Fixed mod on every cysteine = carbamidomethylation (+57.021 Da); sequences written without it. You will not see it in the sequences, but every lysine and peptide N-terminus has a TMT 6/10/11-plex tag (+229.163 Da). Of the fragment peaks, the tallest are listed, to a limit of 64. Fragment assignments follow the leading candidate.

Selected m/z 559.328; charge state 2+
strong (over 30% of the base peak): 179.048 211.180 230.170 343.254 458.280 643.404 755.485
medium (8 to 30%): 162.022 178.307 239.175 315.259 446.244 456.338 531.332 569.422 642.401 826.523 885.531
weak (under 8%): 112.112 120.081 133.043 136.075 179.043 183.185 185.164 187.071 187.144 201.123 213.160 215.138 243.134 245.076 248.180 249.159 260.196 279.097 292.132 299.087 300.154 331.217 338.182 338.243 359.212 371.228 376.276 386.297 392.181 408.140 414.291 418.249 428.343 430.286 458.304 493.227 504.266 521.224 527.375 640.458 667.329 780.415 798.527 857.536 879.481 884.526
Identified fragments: 179.048 = y1+ +C; 292.132 = y2+ +L; 343.254 = b1+ +L; 456.338 = b2+ +I; 569.422 = b3+ +L; 640.458 = b4+ +A; 755.485 = b5+ +D; 826.523 = b6+ +A; 315.259 = a1+; 428.343 = a2+; 798.527 = a6+; 300.154 = internal-LAD; 133.043 = immonium C(cam); 230.170 = cleaved tag
Peptide matches:
1) LILADALC	99%
Mods: only the fixed ones | Molecular formula: C47[13C]4H89N10[15N]O14S | Calculated monoisotopic mass: 1116.6416 Da | Intensity explained: 43% | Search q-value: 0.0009 | From protein: Cytosol aminopeptidase (Lap3, Q9CPY7) | Protein positions: 369-376 | Precursor neutral mass: 1116.641 Da | Termini: one end was not made by the enzyme

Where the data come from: Biological source: Mus musculus. Peptides were produced with trypsin as the protease. The peptide ions were fragmented by HCD; the mass spectrometer was Orbitrap Fusion Lumos.